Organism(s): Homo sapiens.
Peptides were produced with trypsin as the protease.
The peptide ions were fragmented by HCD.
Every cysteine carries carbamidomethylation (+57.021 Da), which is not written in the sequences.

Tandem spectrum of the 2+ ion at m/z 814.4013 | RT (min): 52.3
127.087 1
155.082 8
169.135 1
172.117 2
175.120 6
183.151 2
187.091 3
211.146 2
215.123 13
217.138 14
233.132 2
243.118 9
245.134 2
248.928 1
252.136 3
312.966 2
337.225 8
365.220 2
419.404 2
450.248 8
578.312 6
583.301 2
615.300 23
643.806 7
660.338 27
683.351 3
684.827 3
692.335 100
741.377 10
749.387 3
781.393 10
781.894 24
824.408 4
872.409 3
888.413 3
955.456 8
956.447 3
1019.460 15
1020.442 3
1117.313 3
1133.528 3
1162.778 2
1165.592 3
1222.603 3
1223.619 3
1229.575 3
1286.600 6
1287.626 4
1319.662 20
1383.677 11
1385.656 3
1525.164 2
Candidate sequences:
1. MLPGPLMM[Oxidation]YQFQR, toss-up
2. MLPGPLM[Oxidation]MYQFQR, toss-up
Too few site-determining ions to place the modification firmly.
Observed mass: 1626.788 Da
Identified fragments under the best match: int(PG-CO) 127.09, int(PG) 155.08, y1 175.12, int(LP-CO) 183.15, int(LP) 211.15, a2 217.14, b2 245.13, int(PGP) 252.14, int(LPGP) 365.22, y3 450.25, y4 578.31, y9-CH4SO(2+) 583.30, y9(2+) 615.30, y10(2+) 643.81, y11-CH4SO(2+) 660.34, y11(2+) 692.34, y5 741.38, y6-CH4SO 824.41, y6 888.41, y7-CH4SO 955.46, y7 1019.46, y9-CH4SO 1165.59, y9 1229.58, y10 1286.60, y11-CH4SO 1319.66, y11 1383.68